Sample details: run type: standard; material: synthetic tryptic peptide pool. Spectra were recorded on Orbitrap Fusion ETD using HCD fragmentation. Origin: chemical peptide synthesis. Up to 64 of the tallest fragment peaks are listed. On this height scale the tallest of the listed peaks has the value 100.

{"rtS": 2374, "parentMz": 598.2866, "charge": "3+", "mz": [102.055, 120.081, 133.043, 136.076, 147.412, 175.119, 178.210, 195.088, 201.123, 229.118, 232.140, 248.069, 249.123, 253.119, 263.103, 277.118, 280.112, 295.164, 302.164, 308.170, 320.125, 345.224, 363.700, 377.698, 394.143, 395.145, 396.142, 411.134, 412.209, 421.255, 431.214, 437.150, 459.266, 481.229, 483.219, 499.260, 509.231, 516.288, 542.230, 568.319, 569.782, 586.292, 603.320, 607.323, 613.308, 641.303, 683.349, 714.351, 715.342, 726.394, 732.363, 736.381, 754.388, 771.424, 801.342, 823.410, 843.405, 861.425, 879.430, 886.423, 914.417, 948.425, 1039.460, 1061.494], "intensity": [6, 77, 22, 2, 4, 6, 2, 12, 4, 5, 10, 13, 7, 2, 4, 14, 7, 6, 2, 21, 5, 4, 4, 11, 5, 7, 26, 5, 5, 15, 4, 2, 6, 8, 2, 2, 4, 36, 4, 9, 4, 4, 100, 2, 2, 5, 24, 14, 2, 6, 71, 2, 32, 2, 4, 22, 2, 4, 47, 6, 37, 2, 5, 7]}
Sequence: GHLIFDAC[Carbamidomethyl]FESGNLGR - very high
PTMs: carbamidomethylation on C8
Chemical formula: C78H117N23O24S
Observed mass: 1791.838 Da
Assignments: 102.055 is imm(E); 120.081 is imm(F); 133.043 is imm(C(cam)); 175.119 is y1; 195.088 is b2; 232.140 is y2; 249.123 is int(FE-CO); 263.103 is int(FD); 277.118 is int(FE); 302.164 is y6++; 308.170 is b3; 345.224 is y3; 377.698 is b7++; 421.255 is b4; 431.214 is y8-H2O++; 437.150 is int(C[Carbamidomethyl]FE); 459.266 is y4; 499.260 is y5-NH3; 516.288 is y5; 568.319 is b5; 586.292 is y6-NH3; 603.320 is y6; 683.349 is b6; 714.351 is y7-H2O; 715.342 is y7-NH3; 726.394 is a7; 732.363 is y7; 736.381 is b7-H2O; 754.388 is b7; 861.425 is y8-H2O; 879.430 is y8; 886.423 is a8; 914.417 is b8; 1039.460 is y9; 1061.494 is b9